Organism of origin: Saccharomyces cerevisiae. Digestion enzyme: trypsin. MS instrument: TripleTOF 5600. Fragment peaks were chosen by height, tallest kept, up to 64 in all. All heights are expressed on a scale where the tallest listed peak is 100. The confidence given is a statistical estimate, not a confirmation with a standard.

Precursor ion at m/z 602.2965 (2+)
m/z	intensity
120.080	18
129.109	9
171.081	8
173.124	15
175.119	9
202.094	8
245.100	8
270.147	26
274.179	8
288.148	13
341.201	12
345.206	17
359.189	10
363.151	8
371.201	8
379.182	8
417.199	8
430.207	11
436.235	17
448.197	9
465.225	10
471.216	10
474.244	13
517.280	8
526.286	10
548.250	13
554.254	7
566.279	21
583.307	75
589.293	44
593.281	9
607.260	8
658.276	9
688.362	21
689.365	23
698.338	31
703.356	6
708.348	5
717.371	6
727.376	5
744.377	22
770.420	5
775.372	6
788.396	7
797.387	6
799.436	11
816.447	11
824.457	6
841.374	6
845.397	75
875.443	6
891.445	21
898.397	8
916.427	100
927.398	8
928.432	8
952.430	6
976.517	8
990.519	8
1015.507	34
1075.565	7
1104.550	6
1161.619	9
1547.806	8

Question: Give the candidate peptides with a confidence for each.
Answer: TSVAFDFGGFR
Match probability: 99%

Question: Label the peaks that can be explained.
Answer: 120.080 [immonium F] | 171.081 [b2-H2O] | 175.119 [y1] | 270.147 [b3-H2O] | 359.189 [b4] | 436.235 [y4] | 566.279 [y5-NH3] | 583.307 [y5] | 593.281 [precursor-H2O(2+)] | 698.338 [y6] | 845.397 [y7] | 916.427 [y8] | 1015.507 [y9]

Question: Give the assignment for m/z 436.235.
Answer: Assignment for m/z 436.235: y4, i.e. the last 4 residues (GGFR), charge 1+.

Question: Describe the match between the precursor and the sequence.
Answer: The mass error is +5.3 ppm, as the calculated m/z is 602.2933.

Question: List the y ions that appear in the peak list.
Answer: y1, y4, y5, y6, y7, y8 and y9.